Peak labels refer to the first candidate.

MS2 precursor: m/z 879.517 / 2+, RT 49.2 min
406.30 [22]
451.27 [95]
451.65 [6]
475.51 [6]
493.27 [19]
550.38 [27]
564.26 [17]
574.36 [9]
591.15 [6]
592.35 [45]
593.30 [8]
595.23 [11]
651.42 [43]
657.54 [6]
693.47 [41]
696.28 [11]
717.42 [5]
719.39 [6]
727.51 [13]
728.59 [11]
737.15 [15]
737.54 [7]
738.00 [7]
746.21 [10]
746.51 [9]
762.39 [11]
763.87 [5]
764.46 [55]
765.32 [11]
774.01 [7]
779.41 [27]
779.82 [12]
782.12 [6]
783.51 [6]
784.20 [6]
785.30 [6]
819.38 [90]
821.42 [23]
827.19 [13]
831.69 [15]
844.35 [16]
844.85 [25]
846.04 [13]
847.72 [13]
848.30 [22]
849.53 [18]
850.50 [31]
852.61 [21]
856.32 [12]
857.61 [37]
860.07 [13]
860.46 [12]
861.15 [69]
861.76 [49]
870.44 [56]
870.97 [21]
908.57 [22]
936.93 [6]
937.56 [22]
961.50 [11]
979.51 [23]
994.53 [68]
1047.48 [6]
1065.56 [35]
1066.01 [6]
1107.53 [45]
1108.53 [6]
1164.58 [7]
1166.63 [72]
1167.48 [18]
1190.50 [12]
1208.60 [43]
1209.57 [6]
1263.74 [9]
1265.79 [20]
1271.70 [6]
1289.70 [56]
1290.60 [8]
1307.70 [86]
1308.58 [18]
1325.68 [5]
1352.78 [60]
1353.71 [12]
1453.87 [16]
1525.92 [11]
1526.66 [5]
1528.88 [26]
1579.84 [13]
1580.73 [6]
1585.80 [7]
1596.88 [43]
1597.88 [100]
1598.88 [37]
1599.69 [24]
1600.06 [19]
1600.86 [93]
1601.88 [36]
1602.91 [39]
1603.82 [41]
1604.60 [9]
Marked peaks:
406.30 b1
451.27 y1
493.27 b2
550.38 y2
564.26 a3
574.36 b3-H2O
592.35 b3
593.30 b3 isotope
651.42 y3
693.47 b4
746.51 b5-H2O
762.39 y4-NH3
764.46 b5
765.32 b5 isotope
779.41 y4
821.42 b6
850.50 y5
870.44 p-H2O 2+
908.57 b7
937.56 y6
961.50 b8-H2O
979.51 b8
994.53 y7
1047.48 y8-H2O
1065.56 y8
1107.53 b9
1108.53 b9 isotope
1166.63 y9
1167.48 y9 isotope
1208.60 b10
1209.57 b10 isotope
1265.79 y10
1289.70 b11-H2O
1290.60 b11-H2O isotope
1307.70 b11
1308.58 b11 isotope
1352.78 y11
1353.71 y11 isotope
Putative IDs:
1. [TMTpro]-TSVTAGSAQTVK[TMTpro] 0.99
Modifications: a TMTpro tag on the N-terminus and a TMTpro tag on K12
Molecular formula: C63[13C]14H134N16[15N]4O25
Cleavages seen: 11 of 11
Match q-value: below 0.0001
Species: Streptomyces formicae
Order taken from the database: none

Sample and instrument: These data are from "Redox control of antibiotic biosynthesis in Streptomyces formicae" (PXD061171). Organism: Streptomyces formicae. Proteins were cut into peptides with trypsin. Instrument = Orbitrap Eclipse; fragmentation = CID. Fragment masses are of low resolution, good to about 0.5 m/z.